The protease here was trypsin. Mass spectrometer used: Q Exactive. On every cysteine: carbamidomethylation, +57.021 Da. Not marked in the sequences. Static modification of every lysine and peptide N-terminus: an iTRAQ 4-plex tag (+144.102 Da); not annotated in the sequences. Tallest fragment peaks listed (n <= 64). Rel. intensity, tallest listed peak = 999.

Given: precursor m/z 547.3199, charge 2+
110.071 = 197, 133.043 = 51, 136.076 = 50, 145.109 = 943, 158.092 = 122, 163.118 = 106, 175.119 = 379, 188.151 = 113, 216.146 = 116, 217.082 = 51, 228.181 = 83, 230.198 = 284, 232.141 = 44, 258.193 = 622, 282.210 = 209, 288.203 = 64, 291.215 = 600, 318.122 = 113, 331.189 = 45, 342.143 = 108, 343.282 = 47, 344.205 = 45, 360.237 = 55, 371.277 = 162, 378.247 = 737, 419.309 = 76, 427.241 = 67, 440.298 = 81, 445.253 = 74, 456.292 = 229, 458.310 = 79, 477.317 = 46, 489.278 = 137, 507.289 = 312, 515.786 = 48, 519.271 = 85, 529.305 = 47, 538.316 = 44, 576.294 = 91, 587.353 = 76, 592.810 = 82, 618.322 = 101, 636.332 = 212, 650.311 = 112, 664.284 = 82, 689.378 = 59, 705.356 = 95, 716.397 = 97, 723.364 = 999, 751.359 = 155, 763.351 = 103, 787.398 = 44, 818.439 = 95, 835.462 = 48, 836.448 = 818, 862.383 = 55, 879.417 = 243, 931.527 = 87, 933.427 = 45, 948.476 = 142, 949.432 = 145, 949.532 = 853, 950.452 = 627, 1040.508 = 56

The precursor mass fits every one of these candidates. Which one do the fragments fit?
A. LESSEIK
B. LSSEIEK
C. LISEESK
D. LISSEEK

Choice C (LISEESK). How many b and y ions does each candidate match? 3 for A, 3 for B, 11 for C and 7 for D.

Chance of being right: 0.98
Peak assignments: 723.364: y5 | 145.109: intact tag | 836.448: y6 | 378.247: y2 | 258.193: b1 | 291.215: y1 | 507.289: y3 | 230.198: a1 | 636.332: y4 | 371.277: b2 | 489.278: y3-H2O | 618.322: y4-H2O | 716.397: b5 | 705.356: y5-H2O | 818.439: y6-H2O | 440.298: b3-H2O | 458.310: b3 | 587.353: b4 | 360.237: y2-H2O | 217.082: SE internal | 343.282: a2 | 538.316: parent-H2O^2+